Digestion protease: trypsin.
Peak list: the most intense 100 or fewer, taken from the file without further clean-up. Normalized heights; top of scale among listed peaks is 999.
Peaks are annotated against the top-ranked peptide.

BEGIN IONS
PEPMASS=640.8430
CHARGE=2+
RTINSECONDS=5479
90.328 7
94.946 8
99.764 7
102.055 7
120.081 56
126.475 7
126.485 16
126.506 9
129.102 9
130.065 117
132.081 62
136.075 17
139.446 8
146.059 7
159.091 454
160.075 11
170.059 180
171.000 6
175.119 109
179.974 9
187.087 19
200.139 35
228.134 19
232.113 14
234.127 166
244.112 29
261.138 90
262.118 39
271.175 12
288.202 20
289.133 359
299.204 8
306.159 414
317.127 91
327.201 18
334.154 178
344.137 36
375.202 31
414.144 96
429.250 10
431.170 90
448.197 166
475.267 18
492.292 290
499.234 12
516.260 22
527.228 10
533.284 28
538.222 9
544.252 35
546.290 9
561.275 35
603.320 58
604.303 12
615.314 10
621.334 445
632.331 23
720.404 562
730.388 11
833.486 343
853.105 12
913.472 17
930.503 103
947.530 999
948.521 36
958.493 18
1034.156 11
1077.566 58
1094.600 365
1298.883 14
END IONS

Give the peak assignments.
175.119 is y1, 288.202 is y2, 492.292 is y4, 621.334 is y5, 720.404 is y6, 833.486 is y7, 947.530 is y8, 1094.600 is y9, 334.154 is b2, 448.197 is b3, 561.275 is b4, 271.175 is y2-NH3, 475.267 is y4-NH3, 603.320 is y5-H2O, 604.303 is y5-NH3, 930.503 is y8-NH3, 1077.566 is y9-NH3, 431.170 is b3-NH3, 544.252 is b4-NH3, 306.159 is a2, 533.284 is a4, 632.331 is p-NH3 2+, 200.139 is int. NL-CO, 228.134 is int. NL, 262.118 is int. FN, 327.201 is int. NLV, 375.202 is int. FNL, 102.055 is Imm-E, 120.081 is Imm-F, 159.091 is Imm-W

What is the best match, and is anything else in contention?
{"WFNLVEGFLR": "99%"}

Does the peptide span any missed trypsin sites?
None present.